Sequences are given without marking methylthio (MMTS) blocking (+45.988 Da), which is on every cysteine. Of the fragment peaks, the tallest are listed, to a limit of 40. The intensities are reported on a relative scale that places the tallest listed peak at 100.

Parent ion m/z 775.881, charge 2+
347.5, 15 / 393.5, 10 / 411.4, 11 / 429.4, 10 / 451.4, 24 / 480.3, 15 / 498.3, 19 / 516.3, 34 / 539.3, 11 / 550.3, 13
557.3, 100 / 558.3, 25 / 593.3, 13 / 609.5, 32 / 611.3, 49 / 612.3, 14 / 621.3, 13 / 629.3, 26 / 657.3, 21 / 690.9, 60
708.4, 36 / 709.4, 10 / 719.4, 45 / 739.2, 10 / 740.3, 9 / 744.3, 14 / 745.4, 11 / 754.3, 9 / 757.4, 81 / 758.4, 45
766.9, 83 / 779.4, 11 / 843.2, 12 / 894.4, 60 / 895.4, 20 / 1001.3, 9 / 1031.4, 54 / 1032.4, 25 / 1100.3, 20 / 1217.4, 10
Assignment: LGYGEHDASAVYIR
Probability correct: 99%
Other contenders: none in contention
Chemical formula: C69H103N19O22 | Theoretical neutral mass: 1549.7525 Da | Explained intensity: 59% | From protein: Cytokine-like nuclear factor N-PAC (BEMITA_LOCUS5251, A0A9P0A9U7) | Location: 510-523 | Observed mass: 1549.747 Da | Stretches of unproven order: G4-E5, Y12-R14
Explained peaks: 451.4: y3; 550.3: y4; 621.3: y5; 708.4: y6; 779.4: y7; 894.4: y8; 1031.4: y9; 516.3: y9(2+); 1217.4: y11; 609.5: y11(2+); 690.9: y12(2+); 719.4: y13(2+); 657.3: b6; 843.2: b8; 1001.3: b10; 1100.3: b11; 754.3: b7-18; 629.3: a6; 744.3: a7; 766.9: parent-18(2+); 709.4: y6 isotope; 895.4: y8 isotope; 1032.4: y9 isotope

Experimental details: The specimen is from Bemisia tabaci. Sample details: material: whole adult insects; medium: cotton seedlings. Protein digestion was performed with trypsin. Measurements were performed with LTQ Orbitrap Velos as the instrument. Fragment tolerance: 0.5 m/z.